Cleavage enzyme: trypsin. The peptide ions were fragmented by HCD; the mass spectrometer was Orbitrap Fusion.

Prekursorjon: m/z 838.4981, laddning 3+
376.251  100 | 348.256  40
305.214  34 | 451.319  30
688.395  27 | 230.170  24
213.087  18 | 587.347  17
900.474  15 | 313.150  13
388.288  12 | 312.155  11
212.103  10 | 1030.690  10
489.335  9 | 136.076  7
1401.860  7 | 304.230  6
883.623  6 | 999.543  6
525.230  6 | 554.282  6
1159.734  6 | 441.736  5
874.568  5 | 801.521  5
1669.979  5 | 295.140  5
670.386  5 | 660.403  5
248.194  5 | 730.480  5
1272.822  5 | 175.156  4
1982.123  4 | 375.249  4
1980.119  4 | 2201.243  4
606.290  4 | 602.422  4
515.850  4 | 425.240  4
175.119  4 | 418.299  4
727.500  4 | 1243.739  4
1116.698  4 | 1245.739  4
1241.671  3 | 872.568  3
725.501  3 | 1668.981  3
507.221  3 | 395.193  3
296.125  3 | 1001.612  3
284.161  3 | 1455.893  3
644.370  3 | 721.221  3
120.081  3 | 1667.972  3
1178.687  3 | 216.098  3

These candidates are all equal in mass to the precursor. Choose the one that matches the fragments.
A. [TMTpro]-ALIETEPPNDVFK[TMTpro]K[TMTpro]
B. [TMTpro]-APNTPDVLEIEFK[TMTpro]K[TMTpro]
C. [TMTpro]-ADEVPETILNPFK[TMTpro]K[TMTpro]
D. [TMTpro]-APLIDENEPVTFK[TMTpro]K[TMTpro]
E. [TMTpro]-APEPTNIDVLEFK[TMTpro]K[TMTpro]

Option B: [TMTpro]-APNTPDVLEIEFK[TMTpro]K[TMTpro]. Totals of matched b and y ions: 8 for A, 13 for B, 5 for C, 5 for D and 8 for E.

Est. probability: 99%
Peak assignments:
- 120.081: imm. F
- 212.103: PN internal
- 213.087: PD internal
- 216.098: NT internal
- 295.140: PNT-H2O internal
- 305.214: whole tag
- 312.155: PDV internal
- 313.150: PNT internal
- 348.256: a1
- 376.251: b1
- 425.240: PDVL internal
- 451.319: y1
- 515.850: y3^2
- 525.230: PNTPD internal
- 554.282: PDVLE internal
- 587.347: b3
- 660.403: a4
- 670.386: b4-H2O
- 688.395: b4
- 883.623: y2
- 900.474: b6
- 999.543: b7
- 1030.690: y3
- 1159.734: y4
- 1241.671: b9
- 1272.822: y5
- 1401.860: y6